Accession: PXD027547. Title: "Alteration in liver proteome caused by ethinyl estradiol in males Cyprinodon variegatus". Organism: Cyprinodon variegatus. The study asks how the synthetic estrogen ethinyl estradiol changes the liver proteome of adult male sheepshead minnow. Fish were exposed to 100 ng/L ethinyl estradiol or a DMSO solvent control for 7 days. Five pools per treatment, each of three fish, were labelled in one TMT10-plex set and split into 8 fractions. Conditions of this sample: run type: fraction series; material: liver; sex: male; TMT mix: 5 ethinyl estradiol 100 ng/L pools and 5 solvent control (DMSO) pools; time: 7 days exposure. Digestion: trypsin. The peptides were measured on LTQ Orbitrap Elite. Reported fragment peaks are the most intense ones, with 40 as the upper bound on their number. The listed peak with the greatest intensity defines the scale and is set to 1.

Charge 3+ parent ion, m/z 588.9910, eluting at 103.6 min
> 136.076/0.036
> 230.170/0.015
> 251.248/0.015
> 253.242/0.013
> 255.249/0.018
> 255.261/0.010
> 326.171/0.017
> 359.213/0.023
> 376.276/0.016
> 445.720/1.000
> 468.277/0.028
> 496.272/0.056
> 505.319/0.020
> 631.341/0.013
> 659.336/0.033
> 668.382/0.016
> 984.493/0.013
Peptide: [TMT6plex]-EHYPLDLYEK[TMT6plex] (confidence 99%)
Mods: a TMT 6/10/11-plex tag on the N-terminus and a TMT 6/10/11-plex tag on K10; Calculated mass: 1763.9500 Da; Precursor error: +0.7 ppm; Explained intensity: 20%; Cleavages seen: 7 of 9; Precursor neutral mass: 1763.951 Da; Order taken from the database: P4-D6
Annotated peaks:
> 136.076/0.036 <Y immonium>
> 230.170/0.015 <cleaved tag>
> 251.248/0.015 <n/a>
> 253.242/0.013 <n/a>
> 255.249/0.018 <n/a>
> 255.261/0.010 <n/a>
> 326.171/0.017 <n/a>
> 359.213/0.023 <b1>
> 376.276/0.016 <y1>
> 445.720/1.000 <n/a>
> 468.277/0.028 <a2>
> 496.272/0.056 <b2>
> 505.319/0.020 <y2>
> 631.341/0.013 <a3>
> 659.336/0.033 <b3>
> 668.382/0.016 <y3>
> 984.493/0.013 <b6>